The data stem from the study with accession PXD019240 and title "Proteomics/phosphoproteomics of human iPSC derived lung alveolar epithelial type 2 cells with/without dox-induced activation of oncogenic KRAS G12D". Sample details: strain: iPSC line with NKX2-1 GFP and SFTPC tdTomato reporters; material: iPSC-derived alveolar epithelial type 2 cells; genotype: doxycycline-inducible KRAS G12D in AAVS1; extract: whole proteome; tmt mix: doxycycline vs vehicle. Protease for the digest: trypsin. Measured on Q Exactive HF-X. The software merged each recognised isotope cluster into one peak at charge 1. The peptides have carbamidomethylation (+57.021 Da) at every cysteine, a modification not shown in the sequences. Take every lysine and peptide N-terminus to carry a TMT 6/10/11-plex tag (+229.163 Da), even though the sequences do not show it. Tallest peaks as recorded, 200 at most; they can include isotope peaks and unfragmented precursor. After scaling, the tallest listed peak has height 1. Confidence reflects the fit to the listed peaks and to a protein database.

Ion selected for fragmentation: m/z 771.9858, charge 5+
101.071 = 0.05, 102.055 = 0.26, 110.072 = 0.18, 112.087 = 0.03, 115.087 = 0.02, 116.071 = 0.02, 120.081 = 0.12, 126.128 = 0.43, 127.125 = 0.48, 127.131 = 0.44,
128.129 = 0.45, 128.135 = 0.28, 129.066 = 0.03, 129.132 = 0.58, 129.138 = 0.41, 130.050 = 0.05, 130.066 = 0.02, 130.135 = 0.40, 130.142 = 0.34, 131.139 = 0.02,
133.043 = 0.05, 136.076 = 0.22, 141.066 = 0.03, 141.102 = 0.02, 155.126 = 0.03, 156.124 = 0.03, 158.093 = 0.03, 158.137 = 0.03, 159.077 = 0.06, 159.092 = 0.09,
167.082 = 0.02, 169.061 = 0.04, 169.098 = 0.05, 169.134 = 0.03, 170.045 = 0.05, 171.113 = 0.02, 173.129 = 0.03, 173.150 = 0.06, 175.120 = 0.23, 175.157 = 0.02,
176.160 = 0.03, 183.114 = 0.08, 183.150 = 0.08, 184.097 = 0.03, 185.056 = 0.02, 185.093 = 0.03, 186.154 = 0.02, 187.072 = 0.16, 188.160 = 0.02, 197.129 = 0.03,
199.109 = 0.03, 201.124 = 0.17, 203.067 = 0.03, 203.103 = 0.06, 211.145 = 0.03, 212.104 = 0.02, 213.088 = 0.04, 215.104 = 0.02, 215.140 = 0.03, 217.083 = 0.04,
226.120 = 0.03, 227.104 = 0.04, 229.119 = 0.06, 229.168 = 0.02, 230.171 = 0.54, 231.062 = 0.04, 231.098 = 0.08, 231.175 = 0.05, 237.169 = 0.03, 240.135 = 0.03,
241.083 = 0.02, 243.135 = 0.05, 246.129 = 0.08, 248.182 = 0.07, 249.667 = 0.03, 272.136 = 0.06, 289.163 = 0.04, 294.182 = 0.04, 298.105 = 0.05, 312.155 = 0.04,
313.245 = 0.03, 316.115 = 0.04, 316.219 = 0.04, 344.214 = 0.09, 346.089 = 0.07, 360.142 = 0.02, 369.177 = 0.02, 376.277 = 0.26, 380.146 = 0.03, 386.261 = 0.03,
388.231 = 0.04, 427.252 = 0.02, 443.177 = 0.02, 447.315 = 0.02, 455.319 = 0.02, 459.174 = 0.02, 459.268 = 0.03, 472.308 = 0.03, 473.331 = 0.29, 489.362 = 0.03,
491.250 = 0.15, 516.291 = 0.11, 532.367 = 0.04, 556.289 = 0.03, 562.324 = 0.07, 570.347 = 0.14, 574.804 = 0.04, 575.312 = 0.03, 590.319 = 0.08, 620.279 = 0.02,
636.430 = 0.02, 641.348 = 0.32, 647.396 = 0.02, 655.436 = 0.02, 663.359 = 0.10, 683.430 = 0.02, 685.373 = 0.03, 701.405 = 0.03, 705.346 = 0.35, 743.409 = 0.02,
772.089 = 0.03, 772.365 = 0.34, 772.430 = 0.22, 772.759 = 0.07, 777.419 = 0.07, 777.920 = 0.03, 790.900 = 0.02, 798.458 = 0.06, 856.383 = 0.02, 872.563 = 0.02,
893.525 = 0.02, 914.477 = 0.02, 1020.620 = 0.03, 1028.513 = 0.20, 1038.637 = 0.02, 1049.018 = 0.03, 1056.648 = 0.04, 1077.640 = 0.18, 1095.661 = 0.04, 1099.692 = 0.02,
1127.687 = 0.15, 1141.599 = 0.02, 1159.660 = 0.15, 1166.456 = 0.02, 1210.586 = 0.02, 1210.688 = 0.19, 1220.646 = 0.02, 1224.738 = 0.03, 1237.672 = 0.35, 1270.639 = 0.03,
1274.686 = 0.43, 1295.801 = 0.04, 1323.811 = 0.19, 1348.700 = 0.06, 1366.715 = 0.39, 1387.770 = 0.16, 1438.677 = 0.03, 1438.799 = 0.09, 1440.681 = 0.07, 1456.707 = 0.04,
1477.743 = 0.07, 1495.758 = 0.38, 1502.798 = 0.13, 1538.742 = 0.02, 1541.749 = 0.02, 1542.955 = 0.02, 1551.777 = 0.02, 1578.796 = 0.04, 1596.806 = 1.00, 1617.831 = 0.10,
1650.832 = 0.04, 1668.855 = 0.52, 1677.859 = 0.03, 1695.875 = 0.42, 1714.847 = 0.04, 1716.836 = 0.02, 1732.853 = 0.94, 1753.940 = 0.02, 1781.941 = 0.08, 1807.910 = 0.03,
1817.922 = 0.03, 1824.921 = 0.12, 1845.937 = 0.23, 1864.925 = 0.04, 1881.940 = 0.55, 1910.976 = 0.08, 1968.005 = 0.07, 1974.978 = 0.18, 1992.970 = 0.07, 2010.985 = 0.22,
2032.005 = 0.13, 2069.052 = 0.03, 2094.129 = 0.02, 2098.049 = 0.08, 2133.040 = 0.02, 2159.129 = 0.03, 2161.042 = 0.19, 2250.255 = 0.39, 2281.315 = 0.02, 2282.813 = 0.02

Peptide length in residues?
It contains 28 residues.

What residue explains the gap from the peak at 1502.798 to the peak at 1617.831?
A difference of 115.033 is observed; it matches aspartate (D), residue mass 115.027.

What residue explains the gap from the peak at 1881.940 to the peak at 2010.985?
That is a gap of 129.045, so it matches glutamate (E) (residue mass 129.043).

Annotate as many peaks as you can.
y1 (175.120) | y2 (289.163) | y3 (388.231) | y4 (459.268) | y5 (516.291) | y6 (663.359) | y7 (1020.620) | y8 (1077.640) | y9 (1237.672) | y10 (1366.715) | y11 (1495.758) | y12 (1596.806) | y13 (1695.875) | y14 (1824.921) | y15 (1881.940) | y16 (2010.985) | b1 (344.214) | b2 (491.250) | b3 (590.319) | b4 (705.346) | b6 (1159.660) | b7 (1274.686) | b8 (1387.770) | b9 (1502.798) | b10 (1617.831) | b11 (1732.853) | b12 (1845.937) | b13 (1974.978) | b14 (2032.005) | b15 (2161.042) | y1-NH3 (158.093) | y2-NH3 (272.136) | y9-NH3 (1220.646) | y10-H2O (1348.700) | y11-H2O (1477.743) | y12-H2O (1578.796) | y13-H2O (1677.859) | y15-NH3 (1864.925) | y16-H2O (1992.970) | b2-CH4SO (427.252) | b4-CH4SO (641.348) | b6-CH4SO (1095.661) | b7-CH4SO (1210.688) | b9-CH4SO (1438.799) | b11-CH4SO (1668.855) | b11-H2O (1714.847) | b12-CH4SO (1781.941) | b13-CH4SO (1910.976) | b14-CH4SO (1968.005) | a1 (316.219) | a3 (562.324) | a15 (2133.040) | GA-CO internal (101.071) | GA internal (129.066) | EG-CO internal (159.077) | EG-H2O internal (169.061) | AV internal (171.113) | VT-CO internal (173.129) | VT-H2O internal (183.114) | DP-CO internal (185.093) | EG internal (187.072) | VT internal (201.124) | DD-CO internal (203.067) | TE-CO internal (203.103) | DP internal (213.088) | VD internal (215.104) | LE-CO internal (215.140) | DI internal (229.119) | DD internal (231.062) | TE internal (231.098) | LE internal (243.135) | EGE-H2O internal (298.105) | VDP internal (312.155) | EGE internal (316.115) | DDD internal (346.089) | TEE internal (360.142) | PK internal (455.319) | DIDD internal (459.174) | DPK internal (570.347) | PKDI internal (683.430) | DPKD internal (685.373) | KDID internal (701.405) | PKDID internal (798.458) | imm E (102.055) | imm R-NH3 (112.087) | imm F (120.081) | imm C(cam) (133.043) | intact tag (230.171) | reporter ion (126.128) | reporter ion (127.125) | reporter ion (127.131) | reporter ion (128.129) | reporter ion (128.135) | reporter ion (129.132) | reporter ion (129.138) | reporter ion (130.135) | reporter ion (130.142) | reporter ion (131.139) | intact tag isotope (231.175)

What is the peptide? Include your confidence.
NM[+15.9949]VDPKDIDDDLEGEVTEECGKFGAVNR (99%)

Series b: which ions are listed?
b1, b2, b3, b4, b6, b7, b8, b9, b10, b11, b12, b13, b14 and b15.

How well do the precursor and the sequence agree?
Since the calculated m/z is 771.9855, the error works out to +0.4 ppm.